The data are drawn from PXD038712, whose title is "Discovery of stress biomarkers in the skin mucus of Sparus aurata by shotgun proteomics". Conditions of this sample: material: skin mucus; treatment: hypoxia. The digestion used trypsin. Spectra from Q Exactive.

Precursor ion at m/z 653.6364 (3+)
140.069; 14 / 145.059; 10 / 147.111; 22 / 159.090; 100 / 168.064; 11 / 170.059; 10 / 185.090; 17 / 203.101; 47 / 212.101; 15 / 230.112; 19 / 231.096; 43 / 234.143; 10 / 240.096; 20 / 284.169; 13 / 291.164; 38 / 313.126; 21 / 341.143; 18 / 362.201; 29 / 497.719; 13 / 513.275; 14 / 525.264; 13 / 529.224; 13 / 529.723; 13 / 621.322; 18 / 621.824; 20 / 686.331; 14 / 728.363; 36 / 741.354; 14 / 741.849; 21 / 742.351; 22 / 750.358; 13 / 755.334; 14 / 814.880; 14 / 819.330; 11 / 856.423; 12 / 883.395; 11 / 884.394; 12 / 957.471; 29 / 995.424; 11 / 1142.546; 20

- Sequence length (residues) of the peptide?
  It has 17 residues.

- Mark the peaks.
  145.059 = b_2; 147.111 = y_1; 159.090 = imm(W); 212.101 = int QT-H2O; 230.112 = int QT; 284.169 = y_2; 313.126 = b_3-H2O; 513.275 = y_4; 686.331 = y_12++; 728.363 = y_6; 741.354 = y_13-H2O++; 741.849 = y_13-NH3++; 742.351 = y_13-NH3++ iso1; 750.358 = y_13++; 814.880 = y_14++; 856.423 = y_7; 957.471 = y_8; 1142.546 = y_10

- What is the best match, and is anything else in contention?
  GSWEQTQGQTQSQTQHK
Chance of being right: 99%
Also possible: -
Further peaks fit a co-eluting peptide: TEQQM[Oxidation]M[Oxidation]YAGSK, charge 2, m/z 653.28; its peaks: 231.096 = b_2; 234.143 = y_2; 291.164 = y_3; 362.201 = y_4; 525.264 = y_5; 819.330 = y_7